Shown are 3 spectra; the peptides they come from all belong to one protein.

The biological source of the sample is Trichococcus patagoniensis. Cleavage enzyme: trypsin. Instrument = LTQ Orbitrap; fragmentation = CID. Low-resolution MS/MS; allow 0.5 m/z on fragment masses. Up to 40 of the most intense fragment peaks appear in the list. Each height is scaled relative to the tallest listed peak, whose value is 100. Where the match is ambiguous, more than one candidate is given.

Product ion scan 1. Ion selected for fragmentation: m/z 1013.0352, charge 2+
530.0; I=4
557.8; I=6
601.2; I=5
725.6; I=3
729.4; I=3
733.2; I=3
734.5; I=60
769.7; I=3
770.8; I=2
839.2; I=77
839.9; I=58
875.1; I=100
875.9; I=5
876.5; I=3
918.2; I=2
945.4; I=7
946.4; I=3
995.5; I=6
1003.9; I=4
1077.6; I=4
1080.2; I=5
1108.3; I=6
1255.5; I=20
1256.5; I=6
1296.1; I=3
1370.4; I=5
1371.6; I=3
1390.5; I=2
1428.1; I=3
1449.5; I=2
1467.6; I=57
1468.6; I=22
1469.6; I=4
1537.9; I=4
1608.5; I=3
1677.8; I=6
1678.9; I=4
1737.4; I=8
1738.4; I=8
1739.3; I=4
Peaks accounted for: 601.2 y5 | 729.4 y6 | 734.5 y12++ | 839.2 y14++ | 875.1 y15++ | 945.4 y8 | 946.4 y8 isotope | 1003.9 parent-H2O++ | 1080.2 b9 | 1108.3 y9 | 1255.5 y10 | 1256.5 y10 isotope | 1370.4 y11 | 1449.5 y12-H2O | 1467.6 y12 | 1468.6 y12 isotope | 1608.5 b14 | 1677.8 y14 | 1678.9 y14 isotope
Best match: FEAPLPDFYSEKLAELR (0.99)

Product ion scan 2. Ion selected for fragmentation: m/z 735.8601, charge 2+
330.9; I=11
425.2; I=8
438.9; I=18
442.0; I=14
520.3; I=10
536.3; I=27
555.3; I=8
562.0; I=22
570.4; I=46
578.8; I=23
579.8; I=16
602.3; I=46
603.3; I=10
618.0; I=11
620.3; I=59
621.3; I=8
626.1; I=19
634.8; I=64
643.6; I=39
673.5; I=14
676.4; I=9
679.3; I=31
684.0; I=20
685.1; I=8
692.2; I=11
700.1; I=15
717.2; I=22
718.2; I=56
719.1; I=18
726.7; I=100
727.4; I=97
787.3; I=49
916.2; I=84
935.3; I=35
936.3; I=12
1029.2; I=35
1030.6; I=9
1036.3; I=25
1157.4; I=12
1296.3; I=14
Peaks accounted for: 425.2 b4-NH3 | 442.0 b4 | 536.3 y4 | 555.3 b5 | 643.6 y10++ | 679.3 y11++ | 684.0 b6 | 685.1 b6 isotope | 726.7 parent-H2O++ | 787.3 y6 | 916.2 y7 | 935.3 b8 | 936.3 b8 isotope | 1029.2 y8 | 1036.3 b9 | 1157.4 y9 | 1296.3 b11
Best match: LAEQLENHTMER (0.99)

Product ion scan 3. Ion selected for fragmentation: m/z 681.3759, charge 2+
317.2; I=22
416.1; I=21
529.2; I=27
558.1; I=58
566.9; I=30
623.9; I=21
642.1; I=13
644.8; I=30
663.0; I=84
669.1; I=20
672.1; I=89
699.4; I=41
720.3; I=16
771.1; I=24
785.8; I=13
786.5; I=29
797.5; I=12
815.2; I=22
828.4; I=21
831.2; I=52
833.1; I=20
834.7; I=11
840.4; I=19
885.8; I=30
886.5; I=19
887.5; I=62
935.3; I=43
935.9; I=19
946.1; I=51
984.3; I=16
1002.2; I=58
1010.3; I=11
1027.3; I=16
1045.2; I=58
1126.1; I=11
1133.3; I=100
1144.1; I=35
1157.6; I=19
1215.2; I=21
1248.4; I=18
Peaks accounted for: 317.2 y3 | 416.1 y4 | 529.2 y5 | 558.1 b5-H2O or y11-H2O++ | 642.1 y6 | 663.0 b6 | 672.1 parent-H2O++ | 699.4 y7 | 720.3 b7 | 786.5 y8 | 815.2 b8-H2O | 833.1 b8 | 887.5 y9 | 946.1 b9 | 984.3 y10-H2O | 1002.2 y10 | 1027.3 b10-H2O | 1045.2 b10 | 1133.3 y11 | 1215.2 b12 | 1248.4 y12
Best match: IDMDTSGLLVVAK (0.99)

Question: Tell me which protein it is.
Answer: Pseudouridine synthase (C8U37_10890, A0A2T5IL43).

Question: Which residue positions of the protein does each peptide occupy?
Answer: IDMDTSGLLVVAK (136-148), LAEQLENHTMER (156-167), FEAPLPDFYSEKLAELR (283-299).

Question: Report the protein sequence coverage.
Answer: 14% of the protein: 42 of 301 residues.